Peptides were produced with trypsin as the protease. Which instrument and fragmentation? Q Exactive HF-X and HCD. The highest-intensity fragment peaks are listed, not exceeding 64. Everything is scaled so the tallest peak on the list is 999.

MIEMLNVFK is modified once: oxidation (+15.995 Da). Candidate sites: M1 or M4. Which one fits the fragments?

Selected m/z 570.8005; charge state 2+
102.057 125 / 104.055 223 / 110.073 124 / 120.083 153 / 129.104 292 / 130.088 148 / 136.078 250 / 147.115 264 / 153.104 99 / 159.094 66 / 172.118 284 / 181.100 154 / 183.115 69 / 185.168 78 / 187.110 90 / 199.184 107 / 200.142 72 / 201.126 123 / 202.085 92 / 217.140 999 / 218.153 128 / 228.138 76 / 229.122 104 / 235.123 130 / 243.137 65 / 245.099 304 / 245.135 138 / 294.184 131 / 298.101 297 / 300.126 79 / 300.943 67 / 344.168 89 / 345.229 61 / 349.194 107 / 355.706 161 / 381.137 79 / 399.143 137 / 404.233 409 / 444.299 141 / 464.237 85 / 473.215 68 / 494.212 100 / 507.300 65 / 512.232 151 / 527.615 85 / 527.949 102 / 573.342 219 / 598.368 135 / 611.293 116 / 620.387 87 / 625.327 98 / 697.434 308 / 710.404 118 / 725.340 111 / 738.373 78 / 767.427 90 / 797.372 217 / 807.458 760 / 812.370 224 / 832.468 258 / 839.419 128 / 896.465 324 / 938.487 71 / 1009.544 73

Modification at M4 explains b2 at 245.135, y6 at 767.427 and y7 at 896.465; modification at M1 does not. The modification lies on M4, hence MIEM[+15.9949]LNVFK.

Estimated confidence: 0.99
Peak labels:
immonium E	102.057
immonium M	104.055
immonium F	120.083
y1-H2O	129.104
y1-NH3	130.088
y1	147.115
a2	217.140
b2	245.135
y2	294.184
y4	507.300
y5	620.387
y6	767.427
y7-CH4SO	832.468
y7	896.465
y8	1009.544
Likely interfering peptide: C[+57.0215]HTILGDVSNFDMAK, charge 3, m/z 569.94; its peaks: y2 218.153, b2 298.101, y3 349.194, b4 512.232, y5 611.293, y6 725.340, b7 797.372, y7 812.370